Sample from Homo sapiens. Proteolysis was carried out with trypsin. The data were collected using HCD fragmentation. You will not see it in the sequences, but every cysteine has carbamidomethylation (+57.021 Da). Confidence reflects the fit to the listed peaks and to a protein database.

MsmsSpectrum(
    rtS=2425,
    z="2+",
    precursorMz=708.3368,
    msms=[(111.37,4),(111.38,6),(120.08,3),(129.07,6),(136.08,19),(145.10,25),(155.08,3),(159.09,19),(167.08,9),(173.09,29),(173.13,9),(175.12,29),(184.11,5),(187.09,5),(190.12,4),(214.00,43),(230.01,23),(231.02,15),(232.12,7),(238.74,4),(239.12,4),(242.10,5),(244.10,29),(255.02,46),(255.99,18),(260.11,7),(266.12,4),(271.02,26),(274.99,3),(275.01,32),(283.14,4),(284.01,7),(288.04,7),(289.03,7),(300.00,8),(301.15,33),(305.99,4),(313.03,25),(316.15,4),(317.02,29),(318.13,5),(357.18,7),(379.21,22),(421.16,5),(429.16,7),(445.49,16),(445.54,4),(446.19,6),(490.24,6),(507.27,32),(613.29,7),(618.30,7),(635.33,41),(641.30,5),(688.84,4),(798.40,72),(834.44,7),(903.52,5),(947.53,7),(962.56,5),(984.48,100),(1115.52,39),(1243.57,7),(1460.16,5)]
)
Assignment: TAQMWYQQGFR (0.99)
Molecular formula: C64H90N18O17S
Error: +9.8 ppm
Share of listed intensity explained: 51%
Backbone bonds with an ion: 8 of 10
Protein's organism: Homo sapiens
Measured neutral mass: 1414.659 Da
Residues whose order the peaks leave open: T1-A2, G9-F10
Marked peaks: 984.48 [y7], 798.40 [y6], 635.33 [y5], 1115.52 [y8], 301.15 [b3], 507.27 [y4], 175.12 [y1], 173.09 [b2], 145.10 [a2], 379.21 [y3], 136.08 [imm. Y], 159.09 [imm. W], 618.30 [y5-NH3], 232.12 [int QM-CO], 260.11 [int QM], 490.24 [y4-NH3], 446.19 [int QMW], 318.13 [int MW], 283.14 [b3-H2O], 155.08 [b2-H2O], 120.08 [imm. F]